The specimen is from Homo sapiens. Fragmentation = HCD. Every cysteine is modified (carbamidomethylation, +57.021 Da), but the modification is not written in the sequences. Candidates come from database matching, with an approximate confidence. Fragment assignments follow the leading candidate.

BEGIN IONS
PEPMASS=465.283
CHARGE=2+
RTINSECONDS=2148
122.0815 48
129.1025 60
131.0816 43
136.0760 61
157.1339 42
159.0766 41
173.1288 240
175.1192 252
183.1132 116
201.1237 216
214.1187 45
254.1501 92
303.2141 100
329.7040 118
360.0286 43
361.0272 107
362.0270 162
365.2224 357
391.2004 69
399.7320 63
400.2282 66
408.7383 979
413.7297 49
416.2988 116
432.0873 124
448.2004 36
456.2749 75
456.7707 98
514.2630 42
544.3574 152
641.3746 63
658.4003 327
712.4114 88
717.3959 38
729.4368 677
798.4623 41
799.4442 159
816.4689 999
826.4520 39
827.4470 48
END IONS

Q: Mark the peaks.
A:
| m/z | ion |
|---|---|
| 816.4689 | y7 |
| 408.7383 | y7++ |
| 729.4368 | y6 |
| 365.2224 | y6++ |
| 658.4003 | y5 |
| 175.1192 | y1 |
| 173.1288 | a2 |
| 201.1237 | b2 |
| 799.4442 | y7-NH3 |
| 544.3574 | y4 |
| 329.7040 | y5++ |
| 183.1132 | b2-H2O |
| 416.2988 | y3 |
| 303.2141 | y2 |
| 456.7707 | parent-NH3++ |
| 254.1501 | b3-H2O |
| 712.4114 | y6-NH3 |
| 456.2749 | parent-H2O++ |
| 400.2282 | y7-NH3++ |
| 641.3746 | y5-NH3 |
| 399.7320 | y7-H2O++ |
| 131.0816 | int(SA-CO) |
| 514.2630 | b5 |
| 798.4623 | y7-H2O |
| 159.0766 | int(SA) |

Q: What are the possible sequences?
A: {"ISANQLKR": "99%"}

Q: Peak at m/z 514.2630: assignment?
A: Assignment for m/z 514.2630: b5, i.e. the first 5 residues (ISANQ), charge 1+.

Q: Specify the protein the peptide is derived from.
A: PR domain zinc finger protein 5 (PRDM5, Q9NQX1), residues 330 to 337.

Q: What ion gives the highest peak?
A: For m/z 816.4689, the assignment is y7: the last 7 residues (SANQLKR), charge 1+.

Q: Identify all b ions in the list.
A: b2 and b5.